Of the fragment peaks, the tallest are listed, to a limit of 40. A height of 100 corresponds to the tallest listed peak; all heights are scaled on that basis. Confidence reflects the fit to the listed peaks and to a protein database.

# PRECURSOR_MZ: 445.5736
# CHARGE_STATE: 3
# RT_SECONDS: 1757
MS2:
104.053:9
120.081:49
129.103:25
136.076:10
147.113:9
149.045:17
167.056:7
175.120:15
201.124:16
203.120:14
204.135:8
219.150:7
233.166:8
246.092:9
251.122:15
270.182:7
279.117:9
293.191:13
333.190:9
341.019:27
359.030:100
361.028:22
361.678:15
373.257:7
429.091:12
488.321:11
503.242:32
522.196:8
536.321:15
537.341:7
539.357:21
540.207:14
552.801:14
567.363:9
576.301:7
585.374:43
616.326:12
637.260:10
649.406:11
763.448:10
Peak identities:
175.12,y1 +R
488.32,y4 +TIV
585.37,y5 +P
293.19,y5 2+
540.21,b5
637.26,b6 +P
567.36,y5-H2O
522.20,b5-H2O
Candidate: TDAHDPIPTIVR
Confidence: 0.90
Competing matches: n/a
Modified residues: none; Precursor error: -0.0 ppm; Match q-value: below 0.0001; Neutral mass: 1333.699 Da; Order taken from the database: T1-D5, T9-V11

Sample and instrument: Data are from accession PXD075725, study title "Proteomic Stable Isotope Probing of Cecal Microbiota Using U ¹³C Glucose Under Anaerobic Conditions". Conditions of this sample: organism: mouse cecal microbiota; treatment: 100% U-13C glucose labelling; medium: deoxygenated M9 medium with 0.3 g/L sodium thioglycolate; setting: anaerobic incubation. Digestion of the proteins employed trypsin. Instrument and fragmentation method: Orbitrap Fusion Lumos, HCD.